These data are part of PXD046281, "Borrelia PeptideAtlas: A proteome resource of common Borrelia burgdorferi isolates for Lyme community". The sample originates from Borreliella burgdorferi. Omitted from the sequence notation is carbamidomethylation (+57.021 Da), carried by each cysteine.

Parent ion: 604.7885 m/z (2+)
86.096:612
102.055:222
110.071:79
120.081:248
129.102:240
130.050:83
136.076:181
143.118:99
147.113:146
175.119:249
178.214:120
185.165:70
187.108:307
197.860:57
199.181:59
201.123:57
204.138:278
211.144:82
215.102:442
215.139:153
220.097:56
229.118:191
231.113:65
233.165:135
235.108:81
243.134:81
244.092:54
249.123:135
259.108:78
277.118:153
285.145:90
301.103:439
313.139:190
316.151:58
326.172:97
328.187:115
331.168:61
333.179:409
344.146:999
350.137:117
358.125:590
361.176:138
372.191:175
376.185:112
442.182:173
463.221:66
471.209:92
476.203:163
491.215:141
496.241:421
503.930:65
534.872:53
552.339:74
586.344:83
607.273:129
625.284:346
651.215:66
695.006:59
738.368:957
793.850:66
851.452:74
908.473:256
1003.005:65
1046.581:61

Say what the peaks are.
mz,ion
86.096,immonium L/I
102.055,immonium E
129.102,y1-H2O
136.076,immonium Y
147.113,y1
313.139,y5^2
316.151,y3-NH3
333.179,y3
350.137,internal YAN(deam)
361.176,y6-NH3^2
463.221,internal GLEY
471.209,b4
496.241,y4
607.273,y5-H2O
625.284,y5
738.368,y6

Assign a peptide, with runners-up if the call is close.
(ac)-NKEGLEYAN(deam)K
ID confidence: good
Next best: none in contention